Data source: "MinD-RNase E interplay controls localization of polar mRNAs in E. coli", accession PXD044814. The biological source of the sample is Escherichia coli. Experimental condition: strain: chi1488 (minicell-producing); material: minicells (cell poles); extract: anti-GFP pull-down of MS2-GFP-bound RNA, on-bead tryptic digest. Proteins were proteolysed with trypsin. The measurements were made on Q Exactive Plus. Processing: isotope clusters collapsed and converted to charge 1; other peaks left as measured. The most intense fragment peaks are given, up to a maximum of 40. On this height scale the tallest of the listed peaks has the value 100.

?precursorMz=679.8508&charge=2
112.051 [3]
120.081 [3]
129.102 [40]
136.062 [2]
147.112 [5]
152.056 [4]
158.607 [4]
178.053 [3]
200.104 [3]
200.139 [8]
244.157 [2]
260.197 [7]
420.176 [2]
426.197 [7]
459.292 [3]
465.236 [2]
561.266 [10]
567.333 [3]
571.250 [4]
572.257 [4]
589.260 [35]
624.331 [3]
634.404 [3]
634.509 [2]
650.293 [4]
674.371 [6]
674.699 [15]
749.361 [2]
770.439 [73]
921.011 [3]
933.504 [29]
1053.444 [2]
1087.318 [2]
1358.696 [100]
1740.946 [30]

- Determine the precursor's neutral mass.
  Result 1357.687 Da; calc: (m/z − 1.00728) × 2.

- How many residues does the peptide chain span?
  It has 12 residues.

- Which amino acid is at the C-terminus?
  K, lysine.

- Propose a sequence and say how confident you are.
  (pyro)-QDAKYPVDAQLK (99%)

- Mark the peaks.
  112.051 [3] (?)
120.081 [3] (?)
129.102 [40] (y1-H2O)
136.062 [2] (?)
147.112 [5] (y1)
152.056 [4] (?)
158.607 [4] (?)
178.053 [3] (?)
200.104 [3] (?)
200.139 [8] (?)
244.157 [2] (?)
260.197 [7] (y2)
420.176 [2] (?)
426.197 [7] (b4)
459.292 [3] (y4)
465.236 [2] (?)
561.266 [10] (a5)
567.333 [3] (?)
571.250 [4] (b5-H2O)
572.257 [4] (?)
589.260 [35] (b5)
624.331 [3] (y11^2+)
634.404 [3] (?)
634.509 [2] (?)
650.293 [4] (?)
674.371 [6] (?)
674.699 [15] (?)
749.361 [2] (?)
770.439 [73] (y7)
921.011 [3] (?)
933.504 [29] (y8)
1053.444 [2] (?)
1087.318 [2] (?)
1358.696 [100] (precursor)
1740.946 [30] (?)

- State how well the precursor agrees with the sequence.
  The error is -0.5 ppm, given a calculated m/z of 679.8512.